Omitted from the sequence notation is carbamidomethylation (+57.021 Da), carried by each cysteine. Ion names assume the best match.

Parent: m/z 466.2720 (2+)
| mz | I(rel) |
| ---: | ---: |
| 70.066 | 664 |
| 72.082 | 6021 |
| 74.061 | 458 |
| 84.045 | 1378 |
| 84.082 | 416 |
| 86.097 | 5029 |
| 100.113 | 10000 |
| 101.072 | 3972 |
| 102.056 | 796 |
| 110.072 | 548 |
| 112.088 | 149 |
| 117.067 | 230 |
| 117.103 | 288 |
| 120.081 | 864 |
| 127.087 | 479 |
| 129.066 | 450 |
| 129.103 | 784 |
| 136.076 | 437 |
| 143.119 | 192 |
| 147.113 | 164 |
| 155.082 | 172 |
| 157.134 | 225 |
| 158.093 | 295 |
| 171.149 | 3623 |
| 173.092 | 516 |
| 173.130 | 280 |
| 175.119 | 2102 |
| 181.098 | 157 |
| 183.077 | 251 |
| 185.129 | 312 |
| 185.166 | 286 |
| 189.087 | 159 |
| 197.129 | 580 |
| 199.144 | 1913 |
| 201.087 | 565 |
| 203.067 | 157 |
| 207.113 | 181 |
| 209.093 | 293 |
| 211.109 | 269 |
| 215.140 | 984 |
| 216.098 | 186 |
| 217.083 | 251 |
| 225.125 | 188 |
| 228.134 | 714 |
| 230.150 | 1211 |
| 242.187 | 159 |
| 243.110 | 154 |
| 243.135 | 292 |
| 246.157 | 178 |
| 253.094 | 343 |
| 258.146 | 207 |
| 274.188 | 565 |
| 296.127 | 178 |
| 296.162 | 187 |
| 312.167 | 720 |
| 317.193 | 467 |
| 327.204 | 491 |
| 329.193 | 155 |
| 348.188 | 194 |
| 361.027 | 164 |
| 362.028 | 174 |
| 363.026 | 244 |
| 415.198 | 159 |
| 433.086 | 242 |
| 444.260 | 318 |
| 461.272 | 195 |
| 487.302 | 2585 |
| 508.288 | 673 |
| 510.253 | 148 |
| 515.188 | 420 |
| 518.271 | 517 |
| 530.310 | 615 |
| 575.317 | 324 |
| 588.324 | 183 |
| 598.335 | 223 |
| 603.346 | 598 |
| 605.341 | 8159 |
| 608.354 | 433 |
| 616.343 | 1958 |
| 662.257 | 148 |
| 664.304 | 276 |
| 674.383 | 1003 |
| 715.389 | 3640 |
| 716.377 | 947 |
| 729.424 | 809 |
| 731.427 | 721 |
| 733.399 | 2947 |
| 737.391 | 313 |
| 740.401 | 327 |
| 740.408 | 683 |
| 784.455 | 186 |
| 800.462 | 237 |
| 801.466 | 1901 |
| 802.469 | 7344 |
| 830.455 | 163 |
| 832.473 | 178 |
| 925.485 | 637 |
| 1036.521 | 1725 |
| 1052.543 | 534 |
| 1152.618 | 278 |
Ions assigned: 175.12 (y(1) +R), 274.19 (y(2) +V), 508.29 (y(4) +SF), 605.34 (y(5) +P), 733.40 (y(6) +Q), 832.47 (y(7) +V), 199.14 (b(2) +VV), 327.20 (b(3) +Q), 158.09 (y(1)-NH3), 715.39 (y(6)-H2O), 716.38 (y(6)-NH3), 740.40 (b(7)-NH3), 171.15 (a(2)), 70.07 (Imm-P), 72.08 (Imm-V), 84.05 (Imm-Q-NH3), 101.07 (Imm-Q), 112.09 (Imm-R-NH3), 120.08 (Imm-F)
Candidate sequences:
1) VVQPSFVR [confident, 99%]
Formula: C43H70N12O11; Precursor mass error: +0.8 ppm; Matched intensity: 40%; Backbone bonds with an ion: 6 of 7; Protein match: Aminomethyltransferase (gcvT, Q9HTX5); Taxon: Pseudomonas aeruginosa; Precursor neutral mass: 930.529 Da; Residues whose order the peaks leave open: S5-F6

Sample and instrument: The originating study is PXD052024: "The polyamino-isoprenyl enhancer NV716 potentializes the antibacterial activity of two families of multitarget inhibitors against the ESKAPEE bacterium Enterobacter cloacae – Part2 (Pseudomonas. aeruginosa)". Organism of origin: Pseudomonas aeruginosa BWHPSA046. Sample details: strain: PAO1; material: total cell lysate; extract: streptavidin enrichment of desthiobiotin-clicked proteins. Protein digestion was performed with trypsin. Instrument for these spectra: Q Exactive Plus. These are deconvoluted peaks, so an ion of higher charge, the precursor included, can appear at its 1+ m/z.